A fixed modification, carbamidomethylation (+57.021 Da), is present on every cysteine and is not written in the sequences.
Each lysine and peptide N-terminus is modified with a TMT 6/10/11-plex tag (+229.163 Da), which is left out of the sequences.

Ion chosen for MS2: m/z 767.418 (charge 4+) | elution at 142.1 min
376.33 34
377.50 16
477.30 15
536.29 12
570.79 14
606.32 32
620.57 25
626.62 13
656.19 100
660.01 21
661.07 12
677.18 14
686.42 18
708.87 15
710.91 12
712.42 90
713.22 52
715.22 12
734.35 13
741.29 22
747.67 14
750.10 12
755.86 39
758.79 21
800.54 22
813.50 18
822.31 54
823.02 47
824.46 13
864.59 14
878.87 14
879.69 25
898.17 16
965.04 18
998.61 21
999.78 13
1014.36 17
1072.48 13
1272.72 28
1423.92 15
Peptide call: SPAM(+15.99)TPIAGPAAIPPMSAAMPALAETK, probability 90%
Elemental formula: C130[13C]8H230N30[15N]2O39S3; Theoretical neutral mass: 3065.6369 Da; Source protein: Eukaryotic translation initiation factor 4E type (PAPYR_12485, A0ABQ8U1T4); Species: Paratrimastix pyriformis; Residues the ladder does not order: S1-A8, P10-A12, P14-M16, S17-L23
Peak annotations: y1 = 376.33, y2 = 477.30, y3 = 606.32, y11++ = 660.01, y4 = 677.18, b13++ = 712.42, b5-H2O = 715.22, b15-H2O++ = 800.54, y14++ = 822.31, y15++ = 878.87, y18++ = 998.61, b8 = 1014.36, y8-NH3 = 1072.48, b13 = 1423.92

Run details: The sample was taken from Paratrimastix pyriformis. Sample conditions: material: cells; tmt channels: differential centrifugation subcellular fractions (LOPIT). The proteins were cleaved with trypsin. Data were collected with CID fragmentation on Orbitrap Fusion. Fragments were measured at unit resolution, so match them within 0.5 m/z.